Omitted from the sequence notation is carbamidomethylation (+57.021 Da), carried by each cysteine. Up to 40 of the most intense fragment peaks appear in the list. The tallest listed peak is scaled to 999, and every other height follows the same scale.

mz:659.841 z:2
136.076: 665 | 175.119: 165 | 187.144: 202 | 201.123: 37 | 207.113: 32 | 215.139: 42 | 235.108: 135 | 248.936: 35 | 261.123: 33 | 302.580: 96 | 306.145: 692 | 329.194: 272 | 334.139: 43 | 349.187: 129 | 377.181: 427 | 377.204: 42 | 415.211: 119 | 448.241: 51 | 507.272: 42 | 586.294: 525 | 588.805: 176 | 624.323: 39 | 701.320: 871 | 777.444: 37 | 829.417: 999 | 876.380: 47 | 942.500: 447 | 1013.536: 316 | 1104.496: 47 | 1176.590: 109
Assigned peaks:
imm(Y)	136.076
y1	175.119
internal AY-CO	207.113
internal AY	235.108
b3	306.145
y3	329.194
a4	349.187
b4	377.181
y8(2+)	415.211
y10(2+)	507.272
y6	586.294
y11(2+)	588.805
y12(2+)	624.323
y7	701.320
y8	829.417
y9	942.500
y10	1013.536
y11	1176.590
Candidate: AAYAIKDGAEGPR [secure, 99%]
PTMs: none; Molecular formula: C57H91N17O19; Bond coverage: 9 of 12; Neutral mass: 1317.667 Da; Order taken from the database: G8-E10, G11-P12

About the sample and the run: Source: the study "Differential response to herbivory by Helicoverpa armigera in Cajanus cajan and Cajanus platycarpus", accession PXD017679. Sample organism: Cajanus cajan. The sample: material: leaf. The proteins were cleaved with trypsin. The experiment used Q Exactive HF as its mass spectrometer.